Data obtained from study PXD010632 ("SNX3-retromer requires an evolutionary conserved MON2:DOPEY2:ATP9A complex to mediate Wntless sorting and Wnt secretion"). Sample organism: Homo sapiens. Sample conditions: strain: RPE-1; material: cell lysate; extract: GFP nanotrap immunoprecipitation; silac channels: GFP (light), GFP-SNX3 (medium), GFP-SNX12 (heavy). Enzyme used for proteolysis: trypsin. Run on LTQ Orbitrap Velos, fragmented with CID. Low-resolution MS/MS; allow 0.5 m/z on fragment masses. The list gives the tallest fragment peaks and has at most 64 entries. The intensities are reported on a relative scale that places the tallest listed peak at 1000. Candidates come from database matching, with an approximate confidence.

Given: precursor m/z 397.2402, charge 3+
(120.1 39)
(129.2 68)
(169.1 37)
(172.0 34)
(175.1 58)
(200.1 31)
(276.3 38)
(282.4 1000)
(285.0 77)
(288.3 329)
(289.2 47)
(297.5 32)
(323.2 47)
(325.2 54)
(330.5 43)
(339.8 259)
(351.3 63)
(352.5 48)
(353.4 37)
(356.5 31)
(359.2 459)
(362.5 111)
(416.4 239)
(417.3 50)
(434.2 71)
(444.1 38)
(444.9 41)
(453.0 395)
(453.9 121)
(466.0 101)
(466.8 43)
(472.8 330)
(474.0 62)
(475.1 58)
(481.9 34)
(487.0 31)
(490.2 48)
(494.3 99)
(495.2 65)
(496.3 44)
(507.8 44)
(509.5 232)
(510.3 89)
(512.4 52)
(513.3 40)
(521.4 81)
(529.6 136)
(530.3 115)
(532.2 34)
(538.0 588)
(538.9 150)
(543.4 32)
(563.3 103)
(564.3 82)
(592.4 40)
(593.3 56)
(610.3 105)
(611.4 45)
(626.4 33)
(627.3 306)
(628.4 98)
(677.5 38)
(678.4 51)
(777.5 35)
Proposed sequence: NGIKVN[Deamidated]FKIR
Match probability: 0.98
Alternative assignments: none
Calculated mass: 1188.6979 Da; Matched intensity: 60%; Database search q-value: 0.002; Protein match: Green fluorescent protein (GFP, P42212); Taxon: Aequorea victoria; Observed mass: 1188.699 Da; Stretches of unproven order: none
Assignments: 120.1 (Imm-F) | 172.0 (b2) | 175.1 (y1) | 282.4 (y4^2) | 285.0 (b3) | 288.3 (y2) | 339.8 (y5^2) | 359.2 (y9^3) | 416.4 (y3) | 417.3 (y3+i) | 453.0 (y7^2) | 494.3 (b5-H2O) | 512.4 (b5) | 538.0 (y9^2) | 563.3 (y4) | 610.3 (b6-NH3) | 611.4 (b6-NH3+i) | 627.3 (b6) | 628.4 (b6+i) | 678.4 (y5) | 777.5 (y6)